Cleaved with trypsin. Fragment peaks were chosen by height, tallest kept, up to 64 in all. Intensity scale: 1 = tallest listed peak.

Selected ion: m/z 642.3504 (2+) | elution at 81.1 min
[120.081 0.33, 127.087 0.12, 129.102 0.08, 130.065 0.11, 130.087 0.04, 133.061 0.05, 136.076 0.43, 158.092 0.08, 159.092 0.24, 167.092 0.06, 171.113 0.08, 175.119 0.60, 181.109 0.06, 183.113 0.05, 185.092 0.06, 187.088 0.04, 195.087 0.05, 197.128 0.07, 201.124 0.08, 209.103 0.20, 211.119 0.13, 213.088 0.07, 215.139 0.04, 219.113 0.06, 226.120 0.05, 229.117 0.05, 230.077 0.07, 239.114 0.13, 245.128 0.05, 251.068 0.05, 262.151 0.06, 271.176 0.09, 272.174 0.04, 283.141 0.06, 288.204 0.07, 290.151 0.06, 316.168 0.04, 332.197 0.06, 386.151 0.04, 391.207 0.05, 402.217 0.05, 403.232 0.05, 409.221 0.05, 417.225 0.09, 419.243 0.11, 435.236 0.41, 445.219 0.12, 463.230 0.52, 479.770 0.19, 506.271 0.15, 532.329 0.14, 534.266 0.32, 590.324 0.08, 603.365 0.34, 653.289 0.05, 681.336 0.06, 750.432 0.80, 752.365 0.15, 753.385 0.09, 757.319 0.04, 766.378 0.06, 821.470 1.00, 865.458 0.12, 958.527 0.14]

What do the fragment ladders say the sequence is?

The precursor has m/z 642.3504 and charge 2+, which gives a neutral mass of 1282.686 Da.

y-ion series, C-terminus onward, starting at 19.018 (water plus a proton):
y1 175.119: +156.101 = R
y2 288.204: +113.085 = L/I
y3 419.243: +131.039 = M
y4 532.329: +113.086 = L/I
y5 603.365: +71.036 = A
y6 750.432: +147.067 = F
y7 821.470: +71.038 = A
y8 958.527: +137.057 = H
End of the y ladder to MH+: 325.17 = a gap of unknown composition

b series (read from the N-terminus; start 1.007, a proton):
b ion 463.230: +462.223 = a gap of unknown composition
b ion 534.266: +71.036 = A
b ion 681.336: +147.070 = F
b ion 752.365: +71.029 = A
b ion 865.458: +113.093 = L/I
Gap between the last b ion and the whole peptide (MH+, less water): 400.22 = a gap of unknown composition

So far the sequence reads [325.17]HAFALMLR, with masses in place of the unread parts. L = Leu or Ile.

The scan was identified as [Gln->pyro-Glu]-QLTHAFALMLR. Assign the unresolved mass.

The gap of 325.17 is [Gln->pyro-Glu]-QLT, calculated 325.164.
The peptide's calculated mass is 1282.686 Da.

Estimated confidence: high, 99%
Marked peaks: Imm-F 120.081 | y1-NH3+ 158.092 | y1+ 175.119 | int. HA-CO 181.109 | a2+ 197.128 | int. HA 209.103 | int. TH-CO 211.119 | int. LT 215.139 | int. AF 219.113 | int. TH 239.114 | y2-NH3+ 271.176 | y2+ 288.204 | int. AFA 290.151 | int. ALM 316.168 | int. FAL 332.197 | y3-NH3+ 402.217 | int. AFAL 403.232 | y3+ 419.243 | a4+ 435.236 | b4-H2O+ 445.219 | b4+ 463.230 | y8++ 479.770 | a5+ 506.271 | y4+ 532.329 | b5+ 534.266 | y5+ 603.365 | b6+ 681.336 | y6+ 750.432 | b7+ 752.365 | y7+ 821.470 | b8+ 865.458 | y8+ 958.527